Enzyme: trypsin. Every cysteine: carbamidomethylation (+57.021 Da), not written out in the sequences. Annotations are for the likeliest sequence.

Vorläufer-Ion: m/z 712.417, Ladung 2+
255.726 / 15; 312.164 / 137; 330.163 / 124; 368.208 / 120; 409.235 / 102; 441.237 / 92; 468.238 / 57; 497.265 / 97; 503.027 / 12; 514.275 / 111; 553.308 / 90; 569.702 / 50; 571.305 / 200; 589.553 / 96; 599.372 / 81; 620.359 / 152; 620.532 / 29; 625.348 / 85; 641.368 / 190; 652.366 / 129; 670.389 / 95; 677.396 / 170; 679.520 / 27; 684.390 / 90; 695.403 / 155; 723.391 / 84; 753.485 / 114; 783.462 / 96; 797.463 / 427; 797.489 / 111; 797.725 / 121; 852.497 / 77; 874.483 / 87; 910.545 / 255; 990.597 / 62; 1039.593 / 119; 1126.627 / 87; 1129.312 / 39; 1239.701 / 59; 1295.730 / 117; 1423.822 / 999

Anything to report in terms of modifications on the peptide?
None.

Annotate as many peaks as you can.
641.368 -> y6; 797.463 -> y8; 910.545 -> y9; 1039.593 -> y10; 1126.627 -> y11; 1239.701 -> y12; 620.359 -> y12++; 684.390 -> b7; 783.462 -> b8; 1423.822 -> parent

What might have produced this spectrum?
1. ALISELGVPRPGSK (prob. 99%)

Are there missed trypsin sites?
There are none.